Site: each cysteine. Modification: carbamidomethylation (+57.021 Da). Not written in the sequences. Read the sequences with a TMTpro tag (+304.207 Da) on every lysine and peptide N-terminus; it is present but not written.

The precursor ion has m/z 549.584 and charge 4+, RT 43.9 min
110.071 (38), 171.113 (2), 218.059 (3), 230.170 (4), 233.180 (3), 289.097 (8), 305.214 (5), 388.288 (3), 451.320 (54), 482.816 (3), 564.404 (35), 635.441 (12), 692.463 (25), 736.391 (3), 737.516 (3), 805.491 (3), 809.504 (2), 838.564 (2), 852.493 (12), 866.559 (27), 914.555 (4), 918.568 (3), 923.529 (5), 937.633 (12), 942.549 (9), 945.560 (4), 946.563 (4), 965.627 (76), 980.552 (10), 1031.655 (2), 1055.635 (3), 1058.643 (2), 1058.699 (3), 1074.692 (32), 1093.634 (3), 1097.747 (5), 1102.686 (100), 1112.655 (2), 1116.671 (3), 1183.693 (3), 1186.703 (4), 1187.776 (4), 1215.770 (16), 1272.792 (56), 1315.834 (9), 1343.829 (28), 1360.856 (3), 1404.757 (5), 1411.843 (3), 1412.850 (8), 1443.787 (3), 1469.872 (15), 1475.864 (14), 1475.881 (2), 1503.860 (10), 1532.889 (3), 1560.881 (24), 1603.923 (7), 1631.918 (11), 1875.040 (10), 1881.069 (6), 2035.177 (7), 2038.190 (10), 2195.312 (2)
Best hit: KEVHLGACGALK 0.99
Formula: C79[13C]21H170N20[15N]6O25S; Monoisotopic mass: 2194.3078 Da; Backbone bonds with an ion: 11 of 11; From protein: Catenin delta 1 (Ctnnd1, A0ABK0LIE1); Position in protein: 422-433; Taxon: Rattus norvegicus; Measured neutral mass: 2194.307 Da
Fragment matches: 110.071 is imm. H | 171.113 is internal LG | 218.059 is internal CG | 289.097 is internal GAC | 305.214 is whole tag | 451.320 is y1 | 564.404 is y2 | 635.441 is y3 | 692.463 is y4 | 737.516 is b1 | 838.564 is a2 | 852.493 is y5 | 866.559 is b2 | 923.529 is y6 | 937.633 is a3 | 965.627 is b3 | 980.552 is y7 | 1074.692 is a4 | 1093.634 is y8 | 1102.686 is b4 | 1187.776 is a5 | 1215.770 is b5 | 1272.792 is b6 | 1315.834 is a7 | 1343.829 is b7 | 1475.864 is a8 | 1503.860 is b8 | 1532.889 is a9 | 1560.881 is b9 | 1603.923 is a10 | 1631.918 is b10 | 2195.312 is precursor

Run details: Derived from Rattus norvegicus. Experimental condition: material: hippocampus; time: aged (70 weeks old at start); tmt mix: ethanol gavage and water gavage rats; fraction: 13. Proteins were cut into peptides with trypsin. What were the spectra measured on? Q Exactive HF.